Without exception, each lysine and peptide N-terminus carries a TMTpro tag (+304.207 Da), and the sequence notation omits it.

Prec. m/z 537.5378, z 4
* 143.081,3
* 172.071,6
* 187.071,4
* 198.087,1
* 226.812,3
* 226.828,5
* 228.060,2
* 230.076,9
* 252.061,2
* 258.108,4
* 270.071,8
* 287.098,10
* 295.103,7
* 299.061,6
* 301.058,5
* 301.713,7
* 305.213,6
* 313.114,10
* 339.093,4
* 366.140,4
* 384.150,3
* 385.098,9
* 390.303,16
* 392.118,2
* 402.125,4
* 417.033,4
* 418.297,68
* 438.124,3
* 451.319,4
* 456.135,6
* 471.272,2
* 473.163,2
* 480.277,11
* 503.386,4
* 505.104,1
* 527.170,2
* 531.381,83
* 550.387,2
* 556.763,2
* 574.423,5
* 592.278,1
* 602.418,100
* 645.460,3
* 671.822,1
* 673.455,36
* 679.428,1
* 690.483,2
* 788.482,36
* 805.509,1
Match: IIAADNGDAWVEVK with a calcium ion in place of two protons (+37.947 Da) (unlocalised) 90%
Fragment ions:
* 143.081,3 "int AA"
* 172.071,6 "int NG"
* 187.071,4 "int AD"
* 198.087,1 "?"
* 226.812,3 "?"
* 226.828,5 "?"
* 228.060,2 "?"
* 230.076,9 "int DN"
* 252.061,2 "?"
* 258.108,4 "int AAD"
* 270.071,8 "?"
* 287.098,10 "int DNG"
* 295.103,7 "?"
* 299.061,6 "?"
* 301.058,5 "?"
* 301.713,7 "?"
* 305.213,6 "whole tag"
* 313.114,10 "?"
* 339.093,4 "?"
* 366.140,4 "?"
* 384.150,3 "?"
* 385.098,9 "?"
* 390.303,16 "a1"
* 392.118,2 "?"
* 402.125,4 "?"
* 417.033,4 "?"
* 418.297,68 "b1"
* 438.124,3 "?"
* 451.319,4 "y1"
* 456.135,6 "?"
* 471.272,2 "?"
* 473.163,2 "?"
* 480.277,11 "?"
* 503.386,4 "a2"
* 505.104,1 "?"
* 527.170,2 "?"
* 531.381,83 "b2"
* 550.387,2 "y2"
* 556.763,2 "?"
* 574.423,5 "a3"
* 592.278,1 "?"
* 602.418,100 "b3"
* 645.460,3 "a4"
* 671.822,1 "y9-NH3^2+"
* 673.455,36 "b4"
* 679.428,1 "y3"
* 690.483,2 "?"
* 788.482,36 "b5"
* 805.509,1 "?"

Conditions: The proteins were cleaved with trypsin. The spectra were recorded on Orbitrap Fusion Lumos.